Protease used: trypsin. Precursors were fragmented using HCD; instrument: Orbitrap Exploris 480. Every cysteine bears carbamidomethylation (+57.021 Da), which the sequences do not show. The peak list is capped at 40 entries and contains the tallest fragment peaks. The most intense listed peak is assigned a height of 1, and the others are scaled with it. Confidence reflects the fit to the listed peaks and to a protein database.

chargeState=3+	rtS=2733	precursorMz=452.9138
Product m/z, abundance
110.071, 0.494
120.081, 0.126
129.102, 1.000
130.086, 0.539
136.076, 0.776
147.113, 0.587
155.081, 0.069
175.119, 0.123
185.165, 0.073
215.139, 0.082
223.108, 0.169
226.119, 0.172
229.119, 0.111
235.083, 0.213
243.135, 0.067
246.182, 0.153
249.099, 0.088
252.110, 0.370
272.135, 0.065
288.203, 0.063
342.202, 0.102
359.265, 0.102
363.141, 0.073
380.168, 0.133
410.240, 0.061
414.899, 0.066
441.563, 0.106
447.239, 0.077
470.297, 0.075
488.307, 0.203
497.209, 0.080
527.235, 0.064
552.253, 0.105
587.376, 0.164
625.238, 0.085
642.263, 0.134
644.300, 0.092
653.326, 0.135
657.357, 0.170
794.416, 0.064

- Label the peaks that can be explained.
  147.113  y1 +K
246.182  y2 +V
359.265  y3 +L
488.307  y4 +E
587.376  y5 +V
414.899  y10^3
252.110  b2 +NH
380.168  b3 +Q
527.235  b4 +F
642.263  b5 +D
129.102  y1-H2O
130.086  y1-NH3
470.297  y4-H2O
235.083  b2-NH3
363.141  b3-NH3
625.238  b5-NH3
447.239  p-NH3^3
215.139  internal-EL-CO
229.119  internal-VE
243.135  internal-EL
342.202  internal-VEL
110.071  Imm-H
120.081  Imm-F

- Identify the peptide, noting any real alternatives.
  NHQFDKVELVK
Estimated confidence: firm
Other candidates: none in contention